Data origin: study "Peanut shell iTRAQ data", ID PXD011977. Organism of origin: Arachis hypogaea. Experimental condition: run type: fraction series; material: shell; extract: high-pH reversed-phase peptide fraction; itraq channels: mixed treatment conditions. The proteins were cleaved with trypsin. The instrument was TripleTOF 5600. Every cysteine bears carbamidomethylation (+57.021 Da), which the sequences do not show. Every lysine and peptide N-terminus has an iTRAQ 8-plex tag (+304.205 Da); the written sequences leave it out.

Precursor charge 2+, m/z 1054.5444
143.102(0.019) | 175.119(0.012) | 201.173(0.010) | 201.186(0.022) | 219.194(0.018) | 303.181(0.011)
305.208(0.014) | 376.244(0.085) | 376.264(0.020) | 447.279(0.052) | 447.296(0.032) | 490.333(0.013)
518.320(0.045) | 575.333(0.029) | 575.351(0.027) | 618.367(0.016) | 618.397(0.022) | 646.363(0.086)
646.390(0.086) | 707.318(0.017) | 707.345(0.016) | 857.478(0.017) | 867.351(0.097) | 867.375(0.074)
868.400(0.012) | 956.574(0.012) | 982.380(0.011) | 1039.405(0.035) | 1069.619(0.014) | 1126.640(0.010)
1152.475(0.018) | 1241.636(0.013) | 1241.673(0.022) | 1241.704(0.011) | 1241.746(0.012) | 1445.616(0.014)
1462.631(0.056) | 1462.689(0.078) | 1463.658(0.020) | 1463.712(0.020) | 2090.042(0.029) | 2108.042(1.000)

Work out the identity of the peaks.
175.119 -> y1 +R; 303.181 -> y2 +Q; 707.318 -> y5 +PFC; 867.351 -> y6 +C; 982.380 -> y7 +D; 1039.405 -> y8 +G; 1152.475 -> y9 +L; 1462.631 -> y12 +PNV; 376.244 -> b1 +A; 447.279 -> b2 +A; 518.320 -> b3 +A; 575.351 -> b4 +G; 646.390 -> b5 +A; 857.478 -> b7 +PN; 1069.619 -> b9 +VL; 1126.640 -> b10 +G; 1241.673 -> b11 +D; 1445.616 -> y12-NH3; 490.333 -> a3; 305.208 -> whole tag

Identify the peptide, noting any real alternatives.
AAAGAPNVLGDCPFCQR
Confidence in the match: confident
Other candidates: none

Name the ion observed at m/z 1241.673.
The ion b11 gives the peak at m/z 1241.673; it corresponds to the first 11 residues (AAAGAPNVLGD), charge 1+.

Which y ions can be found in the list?
y1, y2, y5, y6, y7, y8, y9 and y12.